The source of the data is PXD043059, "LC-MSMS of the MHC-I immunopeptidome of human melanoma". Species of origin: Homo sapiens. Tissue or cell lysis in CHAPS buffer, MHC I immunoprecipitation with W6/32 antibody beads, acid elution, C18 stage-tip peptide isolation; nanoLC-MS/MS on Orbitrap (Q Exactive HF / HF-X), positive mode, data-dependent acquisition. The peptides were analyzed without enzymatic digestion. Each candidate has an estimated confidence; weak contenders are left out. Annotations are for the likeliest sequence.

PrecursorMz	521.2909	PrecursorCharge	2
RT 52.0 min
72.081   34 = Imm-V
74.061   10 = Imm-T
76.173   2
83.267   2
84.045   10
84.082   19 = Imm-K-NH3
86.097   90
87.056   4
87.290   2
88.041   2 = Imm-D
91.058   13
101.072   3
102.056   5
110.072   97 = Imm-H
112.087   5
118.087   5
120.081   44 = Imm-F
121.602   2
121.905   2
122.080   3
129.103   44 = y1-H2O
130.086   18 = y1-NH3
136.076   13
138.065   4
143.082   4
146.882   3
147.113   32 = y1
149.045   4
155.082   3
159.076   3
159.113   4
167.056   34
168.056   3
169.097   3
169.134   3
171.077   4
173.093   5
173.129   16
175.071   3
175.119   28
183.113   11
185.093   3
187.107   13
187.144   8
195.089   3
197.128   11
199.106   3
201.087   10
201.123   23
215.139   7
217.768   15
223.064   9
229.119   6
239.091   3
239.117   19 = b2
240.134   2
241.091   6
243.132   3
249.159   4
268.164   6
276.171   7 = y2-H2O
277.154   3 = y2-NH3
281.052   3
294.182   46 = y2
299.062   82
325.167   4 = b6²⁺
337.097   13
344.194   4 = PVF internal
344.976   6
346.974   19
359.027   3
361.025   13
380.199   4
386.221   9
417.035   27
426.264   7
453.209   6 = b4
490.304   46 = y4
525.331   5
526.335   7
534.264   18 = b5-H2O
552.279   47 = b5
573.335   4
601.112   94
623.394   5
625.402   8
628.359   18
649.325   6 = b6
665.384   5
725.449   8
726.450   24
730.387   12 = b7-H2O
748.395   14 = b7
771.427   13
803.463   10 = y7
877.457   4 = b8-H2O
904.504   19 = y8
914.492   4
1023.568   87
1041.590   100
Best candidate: HTDVVPVFK 0.99
Calculated monoisotopic mass: 1040.5655 Da; Matched intensity: 36%; Bond coverage: 7 of 8; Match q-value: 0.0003; From protein: Aminoacylase-1 (ACY1, Q03154); Protein positions: 80-88; Order not fixed by the main ion series: D3-V4